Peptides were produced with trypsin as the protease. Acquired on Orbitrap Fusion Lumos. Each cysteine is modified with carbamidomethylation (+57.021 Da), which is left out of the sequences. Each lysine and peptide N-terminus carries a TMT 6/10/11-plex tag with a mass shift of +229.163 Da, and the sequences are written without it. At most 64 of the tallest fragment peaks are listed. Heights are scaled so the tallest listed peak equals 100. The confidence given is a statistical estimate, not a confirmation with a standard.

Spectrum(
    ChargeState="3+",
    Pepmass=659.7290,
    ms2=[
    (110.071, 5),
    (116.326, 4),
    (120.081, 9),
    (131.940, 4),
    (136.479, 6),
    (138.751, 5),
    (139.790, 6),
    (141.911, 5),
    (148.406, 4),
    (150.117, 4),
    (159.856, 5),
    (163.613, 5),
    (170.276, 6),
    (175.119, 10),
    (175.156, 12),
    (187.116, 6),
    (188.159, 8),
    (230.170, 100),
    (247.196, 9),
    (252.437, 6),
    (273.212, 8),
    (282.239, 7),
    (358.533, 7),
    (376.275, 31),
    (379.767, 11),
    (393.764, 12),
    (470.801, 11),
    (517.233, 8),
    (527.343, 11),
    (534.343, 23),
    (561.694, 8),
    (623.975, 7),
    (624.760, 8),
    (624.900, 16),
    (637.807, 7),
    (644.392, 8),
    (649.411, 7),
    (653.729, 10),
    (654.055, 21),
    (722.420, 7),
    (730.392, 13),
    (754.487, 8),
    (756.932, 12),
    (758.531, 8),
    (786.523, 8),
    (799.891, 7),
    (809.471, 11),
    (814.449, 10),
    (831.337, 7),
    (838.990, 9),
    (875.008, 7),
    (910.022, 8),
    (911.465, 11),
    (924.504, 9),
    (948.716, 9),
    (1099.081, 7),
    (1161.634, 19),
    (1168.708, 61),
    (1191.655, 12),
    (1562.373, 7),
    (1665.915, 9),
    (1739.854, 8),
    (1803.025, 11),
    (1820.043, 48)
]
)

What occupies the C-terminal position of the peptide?
K, lysine.

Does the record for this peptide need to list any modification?
No, none to report.

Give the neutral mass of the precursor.
1976.165 Da, calculated as (m/z − 1.00728) × 3.

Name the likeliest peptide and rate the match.
#1 AKQPGLDFQSAK, high, 99%

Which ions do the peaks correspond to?
y1 (376.275); y3 (534.343); y5 (809.471); y6 (924.504); y9 (1191.655); y11^2 (838.990); b3 (786.523); b3^2 (393.764); b5^2 (470.801); b6^2 (527.343); b7 (1168.708); b9^2 (722.420); y4-18 (644.392); b10-18^2 (756.932); a1 (273.212); a3 (758.531); precursor-18^3 (653.729); precursor-17^3 (654.055); imm. F (120.081); cleaved tag (230.170)